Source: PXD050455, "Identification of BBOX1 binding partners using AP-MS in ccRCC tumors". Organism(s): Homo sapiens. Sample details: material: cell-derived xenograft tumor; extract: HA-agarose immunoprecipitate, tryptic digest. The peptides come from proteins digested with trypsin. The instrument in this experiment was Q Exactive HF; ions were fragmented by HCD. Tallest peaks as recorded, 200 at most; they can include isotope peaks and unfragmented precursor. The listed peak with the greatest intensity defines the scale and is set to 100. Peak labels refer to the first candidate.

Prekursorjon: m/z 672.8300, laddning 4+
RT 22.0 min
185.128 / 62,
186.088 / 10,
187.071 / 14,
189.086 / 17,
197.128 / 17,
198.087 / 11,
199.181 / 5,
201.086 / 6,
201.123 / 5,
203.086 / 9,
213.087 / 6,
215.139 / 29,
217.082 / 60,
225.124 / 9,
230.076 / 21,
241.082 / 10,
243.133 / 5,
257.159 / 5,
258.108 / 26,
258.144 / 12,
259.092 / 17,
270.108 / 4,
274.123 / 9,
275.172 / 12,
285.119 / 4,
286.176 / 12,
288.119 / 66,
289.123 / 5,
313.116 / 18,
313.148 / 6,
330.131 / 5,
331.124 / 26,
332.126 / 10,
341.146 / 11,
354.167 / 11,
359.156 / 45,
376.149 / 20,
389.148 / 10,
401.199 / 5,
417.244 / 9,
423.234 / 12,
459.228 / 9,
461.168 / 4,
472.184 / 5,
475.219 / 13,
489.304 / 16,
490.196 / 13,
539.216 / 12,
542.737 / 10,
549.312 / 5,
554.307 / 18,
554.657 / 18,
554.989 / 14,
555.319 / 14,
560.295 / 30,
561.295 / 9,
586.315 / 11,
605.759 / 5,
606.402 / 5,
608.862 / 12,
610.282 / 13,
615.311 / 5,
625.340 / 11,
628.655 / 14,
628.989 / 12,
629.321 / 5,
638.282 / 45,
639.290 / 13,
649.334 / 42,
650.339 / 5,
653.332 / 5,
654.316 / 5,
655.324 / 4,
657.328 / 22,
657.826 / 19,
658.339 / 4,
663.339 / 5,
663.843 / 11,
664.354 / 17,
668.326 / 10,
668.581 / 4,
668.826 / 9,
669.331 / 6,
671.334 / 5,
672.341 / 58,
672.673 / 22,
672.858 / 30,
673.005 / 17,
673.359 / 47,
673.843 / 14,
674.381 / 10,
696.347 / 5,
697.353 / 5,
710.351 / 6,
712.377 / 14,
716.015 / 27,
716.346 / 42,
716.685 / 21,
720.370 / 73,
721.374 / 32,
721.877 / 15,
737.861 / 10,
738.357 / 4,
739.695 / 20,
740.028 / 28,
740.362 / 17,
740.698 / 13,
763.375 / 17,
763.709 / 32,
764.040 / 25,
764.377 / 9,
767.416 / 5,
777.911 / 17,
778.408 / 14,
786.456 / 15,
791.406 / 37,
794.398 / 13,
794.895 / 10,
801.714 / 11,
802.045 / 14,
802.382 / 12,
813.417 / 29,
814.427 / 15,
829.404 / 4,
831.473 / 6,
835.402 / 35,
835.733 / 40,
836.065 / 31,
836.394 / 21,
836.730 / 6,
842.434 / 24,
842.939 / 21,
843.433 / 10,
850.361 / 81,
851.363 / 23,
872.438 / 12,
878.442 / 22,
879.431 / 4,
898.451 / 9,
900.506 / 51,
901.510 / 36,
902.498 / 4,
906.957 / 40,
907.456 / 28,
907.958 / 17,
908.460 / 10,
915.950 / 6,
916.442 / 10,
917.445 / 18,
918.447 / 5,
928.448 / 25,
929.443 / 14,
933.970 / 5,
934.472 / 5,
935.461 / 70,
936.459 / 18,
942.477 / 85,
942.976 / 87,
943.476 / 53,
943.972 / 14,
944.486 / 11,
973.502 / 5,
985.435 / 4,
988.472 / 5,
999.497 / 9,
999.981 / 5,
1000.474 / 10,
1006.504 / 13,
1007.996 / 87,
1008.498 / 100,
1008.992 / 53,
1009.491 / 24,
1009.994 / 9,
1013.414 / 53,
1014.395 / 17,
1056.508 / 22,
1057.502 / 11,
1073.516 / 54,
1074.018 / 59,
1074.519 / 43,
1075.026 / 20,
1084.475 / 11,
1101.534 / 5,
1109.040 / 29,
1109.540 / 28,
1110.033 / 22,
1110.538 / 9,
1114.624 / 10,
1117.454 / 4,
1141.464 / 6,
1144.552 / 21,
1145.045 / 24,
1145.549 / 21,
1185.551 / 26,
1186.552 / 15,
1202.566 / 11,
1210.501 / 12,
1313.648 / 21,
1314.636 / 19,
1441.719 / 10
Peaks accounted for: {"185.128": "b2+", "258.108": "internal DAA", "270.108": "internal TDA-H2O", "274.123": "internal AAM", "286.176": "b3+", "288.119": "internal TDA", "289.123": "internal TDA isotope", "330.131": "internal AEE", "332.126": "internal MAE", "359.156": "internal TDAA", "389.148": "internal DAAM", "401.199": "b4+", "417.244": "y3+", "461.168": "internal MAEE", "554.307": "y4+", "625.340": "y5+", "628.655": "y16+++", "628.989": "y16+++ isotope", "629.321": "y16+++ 2nd isotope", "657.328": "y11++", "657.826": "y11++ isotope", "668.326": "precursor-H2O++++", "668.581": "precursor-NH3++++", "668.826": "precursor-NH3++++ isotope", "712.377": "y6+", "716.015": "y18+++", "716.346": "y18+++ isotope", "716.685": "y18+++ 2nd isotope", "739.695": "y19+++", "740.028": "y19+++ isotope", "740.362": "y19+++ 2nd isotope", "740.698": "y19+++ 3rd isotope", "763.375": "y20+++", "763.709": "y20+++ isotope", "764.040": "y20+++ 2nd isotope", "764.377": "y20+++ 3rd isotope", "777.911": "y13++", "778.408": "y13++ isotope", "801.714": "y21+++", "802.045": "y21+++ isotope", "802.382": "y21+++ 2nd isotope", "813.417": "y7+", "814.427": "y7+ isotope", "835.402": "y22+++", "835.733": "y22+++ isotope", "836.065": "y22+++ 2nd isotope", "836.394": "y22+++ 3rd isotope", "842.434": "y14++", "842.939": "y14++ isotope", "898.451": "y15-NH3++", "906.957": "y15++", "907.456": "y15++ isotope", "907.958": "y15++ 2nd isotope", "908.460": "y15++ 3rd isotope", "928.448": "y8+", "929.443": "y8+ isotope", "933.970": "y16-NH3++", "934.472": "y16-NH3++ isotope", "942.477": "y16++", "942.976": "y16++ isotope", "943.476": "y16++ 2nd isotope", "943.972": "y16++ 3rd isotope", "999.497": "y17-NH3++", "1007.996": "y17++", "1008.498": "y17++ isotope", "1008.992": "y17++ 2nd isotope", "1009.491": "y17++ 3rd isotope", "1056.508": "y9+", "1057.502": "y9+ isotope", "1073.516": "y18++", "1074.018": "y18++ isotope", "1074.519": "y18++ 2nd isotope", "1075.026": "y18++ 3rd isotope", "1109.040": "y19++", "1109.540": "y19++ isotope", "1110.033": "y19++ 2nd isotope", "1110.538": "y19++ 3rd isotope", "1144.552": "y20++", "1145.045": "y20++ isotope", "1145.549": "y20++ 2nd isotope", "1185.551": "y10+", "1186.552": "y10+ isotope", "1313.648": "y11+", "1441.719": "y12+"}
Proposed sequence: AITDAAMMAEELKKEQDTSAHLER (secure)
Bonds covered: 20 of 23 | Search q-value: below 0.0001 | Observed mass: 2687.291 Da